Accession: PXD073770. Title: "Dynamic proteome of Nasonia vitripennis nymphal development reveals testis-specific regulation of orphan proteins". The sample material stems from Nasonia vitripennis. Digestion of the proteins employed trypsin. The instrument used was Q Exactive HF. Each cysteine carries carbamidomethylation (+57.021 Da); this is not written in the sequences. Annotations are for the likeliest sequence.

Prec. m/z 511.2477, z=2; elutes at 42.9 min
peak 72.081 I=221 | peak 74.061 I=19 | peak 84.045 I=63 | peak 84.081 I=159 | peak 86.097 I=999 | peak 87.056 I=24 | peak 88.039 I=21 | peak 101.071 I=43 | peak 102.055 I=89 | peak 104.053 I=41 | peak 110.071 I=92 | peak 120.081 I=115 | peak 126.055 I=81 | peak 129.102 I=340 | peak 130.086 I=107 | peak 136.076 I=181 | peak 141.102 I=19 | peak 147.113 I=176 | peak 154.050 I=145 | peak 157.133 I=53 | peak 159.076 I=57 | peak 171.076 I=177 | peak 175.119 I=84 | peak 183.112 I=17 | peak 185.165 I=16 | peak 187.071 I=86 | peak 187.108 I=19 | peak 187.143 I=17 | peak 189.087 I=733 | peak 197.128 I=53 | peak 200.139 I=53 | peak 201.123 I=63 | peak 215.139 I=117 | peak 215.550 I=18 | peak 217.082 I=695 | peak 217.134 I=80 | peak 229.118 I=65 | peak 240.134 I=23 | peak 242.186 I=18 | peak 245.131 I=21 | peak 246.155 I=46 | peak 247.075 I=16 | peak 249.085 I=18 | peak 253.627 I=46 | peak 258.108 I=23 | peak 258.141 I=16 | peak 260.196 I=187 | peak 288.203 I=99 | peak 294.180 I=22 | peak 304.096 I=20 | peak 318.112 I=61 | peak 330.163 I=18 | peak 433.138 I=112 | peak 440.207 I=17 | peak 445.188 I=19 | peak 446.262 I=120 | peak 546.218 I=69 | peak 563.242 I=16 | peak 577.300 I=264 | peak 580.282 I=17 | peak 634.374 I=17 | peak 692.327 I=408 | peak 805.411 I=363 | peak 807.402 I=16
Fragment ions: y1 +K at 147.113, y2 +I at 260.196, y4 +GE at 446.262, y5 +M at 577.300, y6 +D at 692.327, y7 +I at 805.411, b2 +SE at 217.082, b3 +I at 330.163, b4 +D at 445.188, y1-H2O at 129.102, y1-NH3 at 130.086, y2-H2O at 242.186, a2 at 189.087, internal GE-CO at 159.076, internal GE at 187.071, internal ID-CO at 201.123, internal ID at 229.118, internal DM at 247.075, internal DMG at 304.096, internal MGE at 318.112, internal DMGE at 433.138, imm(E-H2O) at 84.045, imm(K-NH3) at 84.081, imm(L/I) at 86.097, imm(D) at 88.039, imm(E) at 102.055, imm(M) at 104.053
What it could be: {"SEIDMGEIK": "confident, 99%"}
PTMs: none | Elemental formula: C42H72N10O17S | Theoretical neutral mass: 1020.4798 Da | Precursor error: +1.1 ppm | Share of listed intensity explained: 72% | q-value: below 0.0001 | Residues the ladder does not order: S1-E2, G6-E7